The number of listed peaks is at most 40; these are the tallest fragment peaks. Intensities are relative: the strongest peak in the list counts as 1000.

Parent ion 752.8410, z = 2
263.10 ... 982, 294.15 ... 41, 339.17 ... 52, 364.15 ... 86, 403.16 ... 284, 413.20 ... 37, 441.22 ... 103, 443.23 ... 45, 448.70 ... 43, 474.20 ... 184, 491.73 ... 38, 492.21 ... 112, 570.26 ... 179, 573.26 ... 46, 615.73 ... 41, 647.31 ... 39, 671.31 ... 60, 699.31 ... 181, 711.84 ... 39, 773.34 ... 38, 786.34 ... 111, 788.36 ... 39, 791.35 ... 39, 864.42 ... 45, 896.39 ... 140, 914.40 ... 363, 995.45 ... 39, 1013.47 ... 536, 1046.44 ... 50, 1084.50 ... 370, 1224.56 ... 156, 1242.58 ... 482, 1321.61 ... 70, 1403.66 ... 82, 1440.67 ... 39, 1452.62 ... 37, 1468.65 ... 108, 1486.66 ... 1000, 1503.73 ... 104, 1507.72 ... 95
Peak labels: y2 at 263.10, b9 at 1013.47, b12 at 1242.58, b10 at 1084.50, b8 at 914.40, y4-18 at 403.16, y5-18 at 474.20, b6 at 699.31, b5 at 570.26, b12-18 at 1224.56, b8-18 at 896.39, y5 at 492.21, b7 at 786.34, b4 at 441.22, y3 at 364.15, b13-18 at 1321.61, a6 at 671.31, y10-18 at 1046.44, y6-18 at 573.26, b8-18^2 at 448.70, b3 at 294.15, y8-18 at 788.36, b9-18 at 995.45
Sequence: GHVFEESQVAGTPM(ox) (0.99)
Modified residues: oxidation on M14
Explained intensity: 71%
Backbone bonds with an ion: 10 of 13
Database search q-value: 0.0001
Measured neutral mass: 1503.667 Da
Residues the ladder does not order: G1-V3, P13-M14

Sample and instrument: The sample was prepared from Mus musculus. Recorded for this sample: treatment: proximity-dependent biotinylation of Lima1 interactors; extract: anti-biotin antibody enrichment of biotinylated peptides. Proteolysis was carried out with trypsin. Acquisition instrument: timsTOF Pro. The peak lists were processed by MaxQuant, which moves fragments of known charge to their 1+ m/z.